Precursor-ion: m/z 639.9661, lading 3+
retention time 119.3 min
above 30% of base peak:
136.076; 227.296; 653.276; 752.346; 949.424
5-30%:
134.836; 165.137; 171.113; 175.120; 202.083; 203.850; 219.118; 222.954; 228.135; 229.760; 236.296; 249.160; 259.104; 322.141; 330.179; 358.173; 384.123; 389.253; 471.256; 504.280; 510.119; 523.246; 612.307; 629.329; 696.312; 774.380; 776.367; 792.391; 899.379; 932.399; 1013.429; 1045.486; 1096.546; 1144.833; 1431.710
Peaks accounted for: 136.076 = imm Y | 171.113 = b2+ | 175.120 = y1+ | 202.083 = int(SN) | 228.135 = int(IN) | 259.104 = int(GSN) | 322.141 = int(SAY) | 358.173 = int(GSNV) | 389.253 = y3+ | 471.256 = b5+ | 504.280 = y4+ | 612.307 = b7-NH3+ | 629.329 = b7+ | 653.276 = y5+ | 752.346 = y6+ | 774.380 = b8-H2O+ | 792.391 = b8+ | 899.379 = y7+ | 949.424 = y8-CH4SO+ | 1013.429 = y8+
Peptide call: IGSNVSAYINM[Oxidation]VC[Methylthio]DTLR, very high, 99%
PTMs: oxidation on M11 and methylthio (MMTS) blocking on C13 | Calculated mass: 1916.8794 Da | Precursor mass error: -1.5 ppm | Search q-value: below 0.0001 | Source protein: Phragmoplastin DRP1C (DRP1C, Q8LF21) | Taxon: Arabidopsis thaliana | Order taken from the database: I1-G2, S3-V5, S6-A7, T15-L16

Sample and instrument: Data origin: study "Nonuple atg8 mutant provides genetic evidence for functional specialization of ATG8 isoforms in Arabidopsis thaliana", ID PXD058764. Sampled organism(s): Arabidopsis thaliana. The sample: strain: Col-0; material: seedlings, 7-day-old; extract: streptavidin pull-down of biotinylated proteins, on-bead trypsin digest. enzyme=trypsin. Fragmentation by HCD; spectra measured on Orbitrap Exploris 480.